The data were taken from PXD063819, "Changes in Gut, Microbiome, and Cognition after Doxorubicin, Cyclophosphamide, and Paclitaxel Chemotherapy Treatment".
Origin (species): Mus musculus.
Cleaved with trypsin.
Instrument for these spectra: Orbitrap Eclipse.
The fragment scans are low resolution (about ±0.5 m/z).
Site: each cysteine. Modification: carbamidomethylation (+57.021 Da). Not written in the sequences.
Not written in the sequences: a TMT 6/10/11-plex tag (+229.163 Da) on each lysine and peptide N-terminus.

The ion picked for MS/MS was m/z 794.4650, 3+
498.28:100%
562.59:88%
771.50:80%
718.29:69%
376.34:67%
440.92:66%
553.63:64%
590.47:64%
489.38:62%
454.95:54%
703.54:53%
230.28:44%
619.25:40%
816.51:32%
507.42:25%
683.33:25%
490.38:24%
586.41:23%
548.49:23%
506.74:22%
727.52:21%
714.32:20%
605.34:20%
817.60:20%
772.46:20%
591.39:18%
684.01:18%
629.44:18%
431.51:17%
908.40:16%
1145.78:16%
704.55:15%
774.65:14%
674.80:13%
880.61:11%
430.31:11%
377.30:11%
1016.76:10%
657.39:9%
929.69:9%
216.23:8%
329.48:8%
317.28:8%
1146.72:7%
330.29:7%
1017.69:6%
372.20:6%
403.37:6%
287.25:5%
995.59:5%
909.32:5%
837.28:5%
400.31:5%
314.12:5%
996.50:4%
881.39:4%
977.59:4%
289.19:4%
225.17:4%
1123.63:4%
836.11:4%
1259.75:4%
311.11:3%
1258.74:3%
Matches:
#1 GLGEAGGHSQIESILITIK 99%
Modifications: only the fixed ones; Calculated mass: 2380.3732 Da; Intensity explained: 66%; Cleavages seen: 17 of 18; Protein: Mucin-2 (Muc2, Q80Z19); Residues the ladder does not order: G3-E4
Identified fragments:
b9++	498.28
b10++	562.59
b7	771.50
y1	376.34
y3	590.47
y2	489.38
b8++	454.95
y4	703.54
b11++	619.25
y5	816.51
b12++	683.33
y2 isotope	490.38
b4	586.41
b6	714.32
y5 isotope	817.60
b7 isotope	772.46
y3 isotope	591.39
a5	629.44
b8	908.40
y8	1145.78
y4 isotope	704.55
b14-H2O++	774.65
y1 isotope	377.30
y7	1016.76
b5	657.39
y6	929.69
b5++	329.48
y8 isotope	1146.72
y7 isotope	1017.69
b1	287.25
b9	995.59
b8 isotope	909.32
b2	400.31
b9 isotope	996.50
b9-H2O	977.59
b10	1123.63
y9	1258.74